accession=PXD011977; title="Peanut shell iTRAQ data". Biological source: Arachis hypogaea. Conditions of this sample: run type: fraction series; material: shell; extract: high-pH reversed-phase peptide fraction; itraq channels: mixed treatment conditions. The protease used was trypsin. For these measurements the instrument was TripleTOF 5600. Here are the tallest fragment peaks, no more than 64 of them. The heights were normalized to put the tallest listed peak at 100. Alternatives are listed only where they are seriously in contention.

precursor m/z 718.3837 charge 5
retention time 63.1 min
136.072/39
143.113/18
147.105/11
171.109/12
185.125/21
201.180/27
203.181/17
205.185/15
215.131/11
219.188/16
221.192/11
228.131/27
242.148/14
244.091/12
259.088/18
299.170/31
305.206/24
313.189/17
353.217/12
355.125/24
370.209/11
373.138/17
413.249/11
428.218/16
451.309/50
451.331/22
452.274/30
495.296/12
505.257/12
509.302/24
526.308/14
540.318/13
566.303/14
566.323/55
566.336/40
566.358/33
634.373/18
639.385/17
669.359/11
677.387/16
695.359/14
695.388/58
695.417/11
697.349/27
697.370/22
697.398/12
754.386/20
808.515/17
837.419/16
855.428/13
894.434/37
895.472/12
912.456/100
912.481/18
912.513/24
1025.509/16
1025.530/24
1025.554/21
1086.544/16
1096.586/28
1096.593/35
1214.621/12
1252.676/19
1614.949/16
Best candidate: (+304.21)-FGGMGTGLAVGALAGAVGGIALVEGADYLEDK(+304.21) - 0.90
Modifications: an iTRAQ 8-plex tag on the N-terminus and an iTRAQ 8-plex tag on K32
Molecular formula: C146[13C]14H259N39[15N]2O49S
Calculated monoisotopic mass: 3586.9166 Da
Matched intensity: 44%
Cleavages seen: 14 of 31
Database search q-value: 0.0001
From protein: C2 domain-containing protein (Ahy_A05g021939, A0A445CZ41)
Matched peaks:
m/z 242.148: GLA internal
m/z 244.091: GAD internal
m/z 299.170: AVGA internal
m/z 313.189: GALA internal
m/z 373.138: EGAD internal
m/z 452.274: b1
m/z 509.302: b2
m/z 566.323: b3
m/z 566.336: y2
m/z 677.387: y3-18
m/z 695.388: y3
m/z 697.370: b4
m/z 754.386: b5
m/z 837.419: b6-18
m/z 855.428: b6
m/z 894.434: b7-18
m/z 912.456: b7
m/z 1025.530: b8
m/z 1086.544: y6
m/z 1096.586: b9
m/z 1214.621: y8
m/z 1252.676: b11